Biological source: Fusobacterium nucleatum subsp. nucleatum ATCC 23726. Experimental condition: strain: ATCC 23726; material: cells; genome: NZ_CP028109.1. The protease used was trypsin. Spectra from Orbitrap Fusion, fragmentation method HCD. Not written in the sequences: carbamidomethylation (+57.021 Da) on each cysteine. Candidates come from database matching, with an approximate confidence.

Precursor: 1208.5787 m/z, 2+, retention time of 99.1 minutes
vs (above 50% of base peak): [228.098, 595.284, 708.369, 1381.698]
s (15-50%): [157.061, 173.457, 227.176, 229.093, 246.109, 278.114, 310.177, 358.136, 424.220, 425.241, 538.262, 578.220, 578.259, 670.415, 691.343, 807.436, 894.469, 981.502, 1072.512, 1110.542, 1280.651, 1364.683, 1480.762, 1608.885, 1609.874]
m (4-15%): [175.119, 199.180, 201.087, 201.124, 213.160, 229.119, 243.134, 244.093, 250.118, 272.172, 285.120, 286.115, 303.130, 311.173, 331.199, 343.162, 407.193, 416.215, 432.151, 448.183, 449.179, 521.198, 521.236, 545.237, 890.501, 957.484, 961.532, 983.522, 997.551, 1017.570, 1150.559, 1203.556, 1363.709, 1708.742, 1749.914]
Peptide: SSAIGYNNEVTGLESSVLGNNYK
Probability correct: 90%
Mods: none
Formula: C103H162N28O39
Calculated mass: 2415.1554 Da
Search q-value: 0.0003
Source protein: Hep/Hag repeat protein (HMPREF0397_0591, D5RBK6)
Protein positions: 108-130
Interpreted peaks: y5 595.28, y6 708.37, b3-H2O 228.10, y13 1381.70, y9 981.50, y12 1280.65, y10 1110.54, b3 246.11, y2 310.18, y3 424.22, y4 538.26, y7 807.44, y8 894.47, int. NN 229.09, int. NNE 358.14, b2-H2O 157.06, y5-NH3 578.26, y14 1480.76, y13-NH3 1364.68, int. YN 278.11, y4-NH3 521.24, int. LE 243.13, y3-NH3 407.19, int. VT 201.12, b5 416.22, int. NE 244.09, int. NEV 343.16, int. GNN 286.12, int. GYNN 449.18, int. EV 229.12, int. YN-CO 250.12, int. VL 213.16, int. YNNE 521.20